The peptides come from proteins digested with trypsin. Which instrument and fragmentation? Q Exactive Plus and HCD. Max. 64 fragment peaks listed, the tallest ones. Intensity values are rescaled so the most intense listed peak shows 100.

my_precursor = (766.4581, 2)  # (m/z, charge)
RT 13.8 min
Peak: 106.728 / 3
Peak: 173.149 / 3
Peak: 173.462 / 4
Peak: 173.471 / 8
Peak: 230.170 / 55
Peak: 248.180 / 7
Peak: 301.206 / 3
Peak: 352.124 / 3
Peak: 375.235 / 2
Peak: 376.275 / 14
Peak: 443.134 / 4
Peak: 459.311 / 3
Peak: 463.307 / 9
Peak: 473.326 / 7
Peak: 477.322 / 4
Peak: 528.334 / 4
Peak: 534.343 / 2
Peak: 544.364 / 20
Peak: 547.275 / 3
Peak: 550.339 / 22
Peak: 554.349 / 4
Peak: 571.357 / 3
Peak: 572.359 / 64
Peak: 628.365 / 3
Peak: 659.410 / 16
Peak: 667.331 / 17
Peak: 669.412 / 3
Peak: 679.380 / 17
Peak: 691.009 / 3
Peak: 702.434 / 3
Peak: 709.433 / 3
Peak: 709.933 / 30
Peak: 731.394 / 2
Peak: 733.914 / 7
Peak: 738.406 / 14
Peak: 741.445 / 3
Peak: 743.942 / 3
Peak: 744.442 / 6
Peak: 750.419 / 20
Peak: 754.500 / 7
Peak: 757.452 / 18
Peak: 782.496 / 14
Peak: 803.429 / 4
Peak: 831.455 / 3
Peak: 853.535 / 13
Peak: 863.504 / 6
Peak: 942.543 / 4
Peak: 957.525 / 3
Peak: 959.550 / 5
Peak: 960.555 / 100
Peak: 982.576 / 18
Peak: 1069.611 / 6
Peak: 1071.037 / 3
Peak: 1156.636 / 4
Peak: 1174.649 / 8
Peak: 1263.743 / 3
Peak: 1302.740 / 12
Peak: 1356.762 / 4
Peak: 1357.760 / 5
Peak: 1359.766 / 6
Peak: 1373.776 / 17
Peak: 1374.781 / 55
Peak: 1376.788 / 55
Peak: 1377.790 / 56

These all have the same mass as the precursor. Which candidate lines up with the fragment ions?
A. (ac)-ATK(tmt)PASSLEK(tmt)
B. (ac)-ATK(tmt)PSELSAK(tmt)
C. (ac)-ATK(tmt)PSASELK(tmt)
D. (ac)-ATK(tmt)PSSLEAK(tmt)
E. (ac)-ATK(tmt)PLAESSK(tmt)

The answer is E, (ac)-ATK(tmt)PLAESSK(tmt).

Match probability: 99%
What each peak is:
960.56,y7
572.36,b3
230.17,tag ion
709.93,y9++
550.34,y3
750.42,y5
544.36,a3
757.45,parent-H2O++
982.58,b7
679.38,y4
659.41,y8++
782.50,b5
376.28,y1
853.54,b6
463.31,y2
754.50,a5
863.50,y6
1069.61,b8
942.54,y7-H2O
1156.64,b9
554.35,b3-H2O
669.41,b4
459.31,int(TK(tmt))